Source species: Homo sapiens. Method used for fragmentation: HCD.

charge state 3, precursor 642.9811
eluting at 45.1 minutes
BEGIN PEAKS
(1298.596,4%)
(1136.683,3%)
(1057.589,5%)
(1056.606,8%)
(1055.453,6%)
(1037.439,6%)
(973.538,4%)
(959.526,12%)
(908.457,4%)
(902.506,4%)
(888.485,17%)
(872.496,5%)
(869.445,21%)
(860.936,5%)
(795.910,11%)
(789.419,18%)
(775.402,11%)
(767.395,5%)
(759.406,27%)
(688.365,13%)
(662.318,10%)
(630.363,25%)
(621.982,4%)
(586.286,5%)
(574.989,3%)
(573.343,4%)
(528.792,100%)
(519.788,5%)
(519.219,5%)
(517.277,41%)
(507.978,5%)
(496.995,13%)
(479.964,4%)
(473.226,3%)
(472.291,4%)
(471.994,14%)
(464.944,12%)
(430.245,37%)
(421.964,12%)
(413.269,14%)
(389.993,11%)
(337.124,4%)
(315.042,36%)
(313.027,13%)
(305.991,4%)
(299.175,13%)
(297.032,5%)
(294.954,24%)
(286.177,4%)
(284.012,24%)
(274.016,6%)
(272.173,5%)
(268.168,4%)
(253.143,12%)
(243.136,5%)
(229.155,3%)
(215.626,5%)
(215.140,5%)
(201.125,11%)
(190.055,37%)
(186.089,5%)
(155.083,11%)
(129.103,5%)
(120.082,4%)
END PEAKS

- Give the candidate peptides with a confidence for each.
  (ac)-M(ox)FGSSEKETIELSPTGR (99%)

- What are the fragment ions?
  m/z 120.082: immonium F
m/z 190.055: b1
m/z 215.626: y4^2
m/z 337.124: b2
m/z 430.245: y4
m/z 473.226: int. ETIE
m/z 517.277: y5
m/z 519.219: b9-18^2
m/z 630.363: y6
m/z 759.406: y7
m/z 767.395: y14^2
m/z 795.910: y15^2
m/z 860.936: y16-17^2
m/z 869.445: y16^2
m/z 872.496: y8
m/z 973.538: y9
m/z 1037.439: b9-18
m/z 1055.453: b9

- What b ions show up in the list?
  b1, b2 and b9.